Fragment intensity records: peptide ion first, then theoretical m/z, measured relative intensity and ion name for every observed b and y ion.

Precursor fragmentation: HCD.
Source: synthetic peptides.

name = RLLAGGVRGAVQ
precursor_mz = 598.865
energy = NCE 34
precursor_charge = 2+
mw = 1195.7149
picco 147.08 int. 100.0 (y1),
picco 246.14 int. 24.0 (y2),
picco 270.19 int. 6.0 (b2),
picco 374.20 int. 3.0 (y4),
picco 383.28 int. 6.0 (b3),
picco 412.27 int. 43.0 (b8^2),
picco 440.78 int. 8.0 (b9^2),
picco 454.31 int. 10.0 (b4),
picco 476.30 int. 20.0 (b10^2),
picco 511.34 int. 5.0 (b5),
picco 525.83 int. 68.0 (b11^2),
picco 530.30 int. 3.0 (y5),
picco 568.36 int. 16.0 (b6),
picco 667.42 int. 24.0 (b7),
picco 686.39 int. 5.0 (y7),
picco 743.42 int. 21.0 (y8),
picco 814.45 int. 33.0 (y9),
picco 927.54 int. 42.0 (y10),
picco 1040.62 int. 41.0 (y11)
$$$$

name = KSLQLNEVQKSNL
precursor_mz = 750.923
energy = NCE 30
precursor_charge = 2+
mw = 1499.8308
picco 216.13 int. 11.7 (b2),
picco 246.14 int. 50.6 (y2),
picco 333.18 int. 18.2 (y3),
picco 461.27 int. 84.4 (y4),
picco 570.36 int. 32.5 (b5),
picco 589.33 int. 35.1 (y5),
picco 628.35 int. 74.0 (b11^2),
picco 685.38 int. 66.2 (b12^2),
picco 688.40 int. 16.9 (y6),
picco 813.45 int. 39.0 (b7),
picco 912.51 int. 64.9 (b8),
picco 931.48 int. 26.0 (y8),
picco 1040.57 int. 100.0 (b9),
picco 1044.57 int. 22.1 (y9),
picco 1168.67 int. 33.8 (b10),
picco 1372.74 int. 19.5 (y12)
$$$$

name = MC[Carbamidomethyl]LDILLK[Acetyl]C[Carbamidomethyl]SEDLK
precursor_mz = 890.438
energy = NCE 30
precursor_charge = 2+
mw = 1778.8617
picco 147.11 int. 10.0 (y1),
picco 260.20 int. 10.0 (y2),
picco 292.08 int. 80.0 (b2),
picco 375.22 int. 10.0 (y3),
picco 405.16 int. 22.0 (b3),
picco 504.27 int. 7.0 (y4),
picco 520.19 int. 58.0 (b4),
picco 591.30 int. 18.0 (y5),
picco 633.27 int. 24.0 (b5),
picco 746.36 int. 18.0 (b6),
picco 751.33 int. 51.0 (y6),
picco 824.92 int. 1.0 (y13^2),
picco 859.44 int. 5.0 (b7),
picco 921.43 int. 82.0 (y7),
picco 1029.55 int. 4.0 (b8),
picco 1034.52 int. 90.0 (y8),
picco 1147.60 int. 100.0 (y9),
picco 1260.69 int. 27.0 (y10),
picco 1375.71 int. 45.0 (y11),
picco 1488.80 int. 36.0 (y12),
picco 1648.83 int. 2.0 (y13)
$$$$

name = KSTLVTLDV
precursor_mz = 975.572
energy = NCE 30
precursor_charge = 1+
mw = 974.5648
picco 216.13 int. 18.0 (b2),
picco 430.27 int. 41.0 (b4),
picco 529.33 int. 100.0 (b5),
picco 630.38 int. 48.0 (b6),
picco 743.47 int. 80.0 (b7),
picco 858.49 int. 75.0 (b8)
$$$$

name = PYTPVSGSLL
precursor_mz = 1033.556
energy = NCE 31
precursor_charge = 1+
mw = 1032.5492
picco 245.19 int. 8.0 (y2),
picco 261.12 int. 28.0 (b2),
picco 362.17 int. 49.0 (b3),
picco 476.27 int. 10.0 (y5),
picco 558.29 int. 20.0 (b5),
picco 645.32 int. 10.0 (b6),
picco 672.39 int. 100.0 (y7),
picco 702.35 int. 6.0 (b7),
picco 773.44 int. 19.0 (y8),
picco 789.38 int. 11.0 (b8),
picco 902.46 int. 10.0 (b9)
$$$$

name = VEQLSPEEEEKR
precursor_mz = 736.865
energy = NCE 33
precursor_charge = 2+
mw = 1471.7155
picco 175.12 int. 12.0 (y1),
picco 229.12 int. 23.0 (b2),
picco 303.21 int. 11.0 (y2),
picco 357.18 int. 52.0 (b3),
picco 432.26 int. 4.0 (y3),
picco 458.72 int. 11.0 (y7^2),
picco 470.26 int. 7.0 (b4),
picco 502.24 int. 10.0 (y8^2),
picco 557.29 int. 5.0 (b5),
picco 558.78 int. 2.0 (y9^2),
picco 561.30 int. 5.0 (y4),
picco 622.81 int. 7.0 (y10^2),
picco 687.33 int. 5.0 (y11^2),
picco 690.34 int. 8.0 (y5),
picco 819.38 int. 4.0 (y6),
picco 916.44 int. 100.0 (y7),
picco 1003.47 int. 79.0 (y8),
picco 1116.55 int. 33.0 (y9),
picco 1244.61 int. 10.0 (y10),
picco 1373.65 int. 1.0 (y11)
$$$$

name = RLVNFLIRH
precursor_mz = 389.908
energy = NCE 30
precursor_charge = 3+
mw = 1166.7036
picco 156.08 int. 20.0 (y1),
picco 213.13 int. 4.0 (y3^2),
picco 269.68 int. 6.0 (y4^2),
picco 270.19 int. 42.0 (b2),
picco 312.18 int. 19.0 (y2),
picco 343.21 int. 3.0 (y5^2),
picco 369.26 int. 36.0 (b3),
picco 425.26 int. 100.0 (y3),
picco 483.30 int. 94.0 (b4),
picco 506.82 int. 5.0 (b8^2),
picco 538.35 int. 41.0 (y4),
picco 630.37 int. 36.0 (b5),
picco 685.41 int. 10.0 (y5),
picco 743.46 int. 3.0 (b6),
picco 799.46 int. 3.0 (y6)
$$$$

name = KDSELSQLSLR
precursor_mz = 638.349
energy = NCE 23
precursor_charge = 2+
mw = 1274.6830
picco 175.12 int. 14.0 (y1),
picco 244.13 int. 24.0 (b2),
picco 331.16 int. 4.0 (b3),
picco 375.24 int. 16.0 (y3),
picco 460.20 int. 15.0 (b4),
picco 488.32 int. 14.0 (y4),
picco 573.29 int. 23.0 (b5),
picco 616.38 int. 5.0 (y5),
picco 660.32 int. 5.0 (b6),
picco 703.41 int. 58.0 (y6),
picco 816.49 int. 38.0 (y7),
picco 901.46 int. 7.0 (b8),
picco 1032.57 int. 67.0 (y9),
picco 1101.58 int. 5.0 (b10),
picco 1147.60 int. 100.0 (y10)
$$$$

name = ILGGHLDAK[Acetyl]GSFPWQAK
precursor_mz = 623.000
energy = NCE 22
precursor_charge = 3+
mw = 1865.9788
picco 147.11 int. 4.0 (y1),
picco 218.15 int. 5.0 (y2),
picco 227.18 int. 18.0 (b2),
picco 315.17 int. 18.0 (y5^2),
picco 346.21 int. 2.0 (y3),
picco 388.71 int. 9.0 (y6^2),
picco 432.22 int. 2.0 (y7^2),
picco 460.73 int. 1.0 (y8^2),
picco 474.27 int. 16.0 (b9^2),
picco 502.78 int. 11.0 (b10^2),
picco 532.29 int. 2.0 (y4),
picco 545.79 int. 7.0 (y9^2),
picco 546.30 int. 11.0 (b11^2),
picco 581.31 int. 2.0 (y10^2),
picco 619.83 int. 6.0 (b12^2),
picco 629.34 int. 61.0 (y5),
picco 668.36 int. 1.0 (b13^2),
picco 706.39 int. 4.0 (b7),
picco 761.40 int. 1.0 (b14^2),
picco 776.41 int. 13.0 (y6),
picco 777.43 int. 7.0 (b8),
picco 820.91 int. 100.0 (y15^2),
picco 825.43 int. 4.0 (b15^2),
picco 860.94 int. 2.0 (b16^2),
picco 863.44 int. 9.0 (y7),
picco 877.45 int. 30.0 (y16^2),
picco 920.46 int. 32.0 (y8),
picco 947.53 int. 7.0 (b9),
picco 1004.55 int. 6.0 (b10),
picco 1091.58 int. 7.0 (b11),
picco 1238.65 int. 6.0 (b12)
$$$$

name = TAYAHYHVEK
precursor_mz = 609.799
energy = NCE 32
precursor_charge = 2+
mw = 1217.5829
picco 147.11 int. 41.0 (y1),
picco 173.09 int. 65.0 (b2),
picco 276.16 int. 42.0 (y2),
picco 336.16 int. 44.0 (b3),
picco 354.16 int. 1.0 (b6^2),
picco 375.22 int. 27.0 (y3),
picco 406.71 int. 43.0 (y6^2),
picco 422.69 int. 21.0 (b7^2),
picco 442.22 int. 27.0 (y7^2),
picco 472.22 int. 10.0 (b8^2),
picco 512.28 int. 46.0 (y4),
picco 523.76 int. 100.0 (y8^2),
picco 536.75 int. 20.0 (b9^2),
picco 544.25 int. 21.0 (b5),
picco 559.27 int. 37.0 (y9^2),
picco 675.35 int. 54.0 (y5),
picco 707.31 int. 26.0 (b6),
picco 812.40 int. 61.0 (y6),
picco 844.37 int. 37.0 (b7),
picco 883.44 int. 56.0 (y7),
picco 943.44 int. 21.0 (b8),
picco 1046.51 int. 49.0 (y8),
picco 1072.48 int. 16.0 (b9),
picco 1117.54 int. 4.0 (y9)
$$$$

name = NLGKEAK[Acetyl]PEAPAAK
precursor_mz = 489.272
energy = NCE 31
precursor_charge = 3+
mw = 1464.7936
picco 147.11 int. 4.0 (y1),
picco 218.15 int. 6.0 (y2),
picco 228.13 int. 10.0 (b2),
picco 285.16 int. 2.0 (b3),
picco 289.19 int. 2.0 (y3),
picco 342.19 int. 31.0 (y7^2),
picco 386.24 int. 34.0 (y4),
picco 413.25 int. 1.0 (b4),
picco 427.24 int. 2.0 (y8^2),
picco 457.28 int. 21.0 (y5),
picco 527.28 int. 2.0 (y10^2),
picco 542.29 int. 3.0 (b5),
picco 586.32 int. 9.0 (y6),
picco 591.33 int. 3.0 (y11^2),
picco 613.33 int. 11.0 (b6),
picco 619.84 int. 30.0 (y12^2),
picco 624.83 int. 3.0 (b12^2),
picco 676.38 int. 5.0 (y13^2),
picco 683.37 int. 100.0 (y7),
picco 783.44 int. 6.0 (b7),
picco 853.48 int. 7.0 (y8),
picco 924.51 int. 8.0 (y9),
picco 1053.56 int. 7.0 (y10)
$$$$

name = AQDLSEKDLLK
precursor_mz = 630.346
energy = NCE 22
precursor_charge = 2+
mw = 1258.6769
picco 147.11 int. 73.0 (y1),
picco 200.10 int. 88.0 (b2),
picco 260.20 int. 25.0 (y2),
picco 315.13 int. 82.0 (b3),
picco 373.28 int. 52.0 (y3),
picco 428.21 int. 25.0 (b4),
picco 444.21 int. 2.0 (b8^2),
picco 473.28 int. 20.0 (y8^2),
picco 488.31 int. 18.0 (y4),
picco 500.75 int. 7.0 (b9^2),
picco 515.25 int. 8.0 (b5),
picco 530.80 int. 76.0 (y9^2),
picco 557.29 int. 4.0 (b10^2),
picco 594.83 int. 40.0 (y10^2),
picco 616.40 int. 26.0 (y5),
picco 644.29 int. 11.0 (b6),
picco 745.45 int. 16.0 (y6),
picco 772.38 int. 4.0 (b7),
picco 832.48 int. 68.0 (y7),
picco 887.41 int. 40.0 (b8),
picco 945.56 int. 35.0 (y8),
picco 1000.49 int. 23.0 (b9),
picco 1060.59 int. 100.0 (y9),
picco 1113.58 int. 53.0 (b10)
$$$$